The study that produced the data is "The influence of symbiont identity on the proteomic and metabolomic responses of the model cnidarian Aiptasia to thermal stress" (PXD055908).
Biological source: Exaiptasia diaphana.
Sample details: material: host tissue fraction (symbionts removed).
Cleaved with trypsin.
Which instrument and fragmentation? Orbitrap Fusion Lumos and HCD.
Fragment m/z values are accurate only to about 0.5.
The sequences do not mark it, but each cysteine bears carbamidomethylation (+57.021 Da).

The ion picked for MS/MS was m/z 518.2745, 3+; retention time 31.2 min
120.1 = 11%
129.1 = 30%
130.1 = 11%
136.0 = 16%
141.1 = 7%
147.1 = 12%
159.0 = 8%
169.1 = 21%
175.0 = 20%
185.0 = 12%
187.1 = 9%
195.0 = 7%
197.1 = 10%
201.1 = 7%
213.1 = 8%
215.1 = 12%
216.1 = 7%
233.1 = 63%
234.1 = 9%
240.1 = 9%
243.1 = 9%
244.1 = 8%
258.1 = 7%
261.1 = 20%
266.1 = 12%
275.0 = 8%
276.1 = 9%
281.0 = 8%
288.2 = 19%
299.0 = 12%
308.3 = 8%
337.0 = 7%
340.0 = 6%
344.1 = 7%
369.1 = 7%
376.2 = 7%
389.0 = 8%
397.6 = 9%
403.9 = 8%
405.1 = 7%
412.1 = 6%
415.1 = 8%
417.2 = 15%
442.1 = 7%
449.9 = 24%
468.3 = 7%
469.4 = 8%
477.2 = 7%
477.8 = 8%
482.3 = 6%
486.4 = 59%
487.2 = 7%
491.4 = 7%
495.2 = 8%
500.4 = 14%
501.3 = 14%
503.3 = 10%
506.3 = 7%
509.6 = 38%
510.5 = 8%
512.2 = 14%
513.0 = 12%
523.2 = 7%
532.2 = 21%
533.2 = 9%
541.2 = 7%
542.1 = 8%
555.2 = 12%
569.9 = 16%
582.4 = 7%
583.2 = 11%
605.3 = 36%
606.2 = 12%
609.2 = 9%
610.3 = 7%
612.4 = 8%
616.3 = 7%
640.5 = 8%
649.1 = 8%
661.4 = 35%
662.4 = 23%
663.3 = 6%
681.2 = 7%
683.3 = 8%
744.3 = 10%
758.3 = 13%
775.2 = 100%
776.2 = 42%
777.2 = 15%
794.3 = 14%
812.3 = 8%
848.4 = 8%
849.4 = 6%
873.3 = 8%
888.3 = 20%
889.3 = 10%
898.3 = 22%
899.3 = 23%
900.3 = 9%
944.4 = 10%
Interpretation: ETIAGHAADALNNKK
How sure: almost certain, 98%
Close rivals: none in contention
PTMs: none
Elemental formula: C65H109N21O23
Calculated mass: 1551.8005 Da
Error: +0.7 ppm
Share of listed intensity explained: 17%
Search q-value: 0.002
From protein: Uncharacterized protein (A0A913WWE5)
Position in protein: 280-294
Labelled peaks:
* 147.1 = y1
* 213.1 = b2-H2O
* 275.0 = y2
* 344.1 = b3
* 376.2 = b8²⁺
* 469.4 = b10²⁺
* 486.4 = y4-NH3
* 487.2 = y4-NH3+i
* 503.3 = y4
* 541.2 = y10²⁺
* 569.9 = y11²⁺
* 605.3 = y12²⁺
* 609.2 = b6
* 616.3 = y5
* 848.4 = b9-H2O
* 873.3 = y8
* 944.4 = y9